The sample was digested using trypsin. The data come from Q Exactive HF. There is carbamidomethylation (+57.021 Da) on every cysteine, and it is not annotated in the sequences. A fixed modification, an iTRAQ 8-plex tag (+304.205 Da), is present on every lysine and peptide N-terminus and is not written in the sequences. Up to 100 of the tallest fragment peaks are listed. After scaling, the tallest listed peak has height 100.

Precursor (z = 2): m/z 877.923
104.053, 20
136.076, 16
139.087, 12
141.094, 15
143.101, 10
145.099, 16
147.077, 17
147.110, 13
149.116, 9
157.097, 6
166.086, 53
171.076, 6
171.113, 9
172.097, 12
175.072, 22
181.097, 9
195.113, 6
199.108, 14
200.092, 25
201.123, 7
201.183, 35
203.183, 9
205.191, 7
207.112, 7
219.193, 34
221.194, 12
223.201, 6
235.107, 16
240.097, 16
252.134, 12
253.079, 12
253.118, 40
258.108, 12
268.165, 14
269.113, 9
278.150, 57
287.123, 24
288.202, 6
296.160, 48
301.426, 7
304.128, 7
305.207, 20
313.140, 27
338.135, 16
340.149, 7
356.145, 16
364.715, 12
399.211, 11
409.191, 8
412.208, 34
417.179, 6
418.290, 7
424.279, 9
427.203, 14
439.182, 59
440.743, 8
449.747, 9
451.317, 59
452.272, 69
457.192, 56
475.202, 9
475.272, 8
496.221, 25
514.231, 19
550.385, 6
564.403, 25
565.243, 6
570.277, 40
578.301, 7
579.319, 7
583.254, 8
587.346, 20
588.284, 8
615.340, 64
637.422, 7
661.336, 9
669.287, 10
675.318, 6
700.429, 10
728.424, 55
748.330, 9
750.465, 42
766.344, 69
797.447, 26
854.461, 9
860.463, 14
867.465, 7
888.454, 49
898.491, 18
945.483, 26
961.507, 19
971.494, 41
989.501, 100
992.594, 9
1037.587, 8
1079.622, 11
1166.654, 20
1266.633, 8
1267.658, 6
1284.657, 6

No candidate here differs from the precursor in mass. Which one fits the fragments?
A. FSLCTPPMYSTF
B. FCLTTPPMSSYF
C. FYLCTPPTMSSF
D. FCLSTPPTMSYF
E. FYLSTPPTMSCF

FYLCTPPTMSSF (C). Totals of matched b and y ions: 1 for A, 1 for B, 10 for C, 1 for D and 3 for E.

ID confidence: confident, 99%
Fragment matches: y1 = 166.09 | y2 = 253.12 | y3 = 340.15 | y6 = 669.29 | y7 = 766.34 | b2 = 615.34 | b3 = 728.42 | b4 = 888.45 | b5 = 989.50 | b8 = 1284.66 | y2-H2O = 235.11 | y7-H2O = 748.33 | b5-H2O = 971.49 | b8-H2O = 1266.63 | a2 = 587.35 | a3 = 700.43 | a4 = 860.46 | a5 = 961.51 | int(TPP-H2O) = 278.15 | int(TPP) = 296.16 | int(PTMS) = 417.18 | int(PPTMS) = 514.23 | Imm-M = 104.05 | Imm-Y = 136.08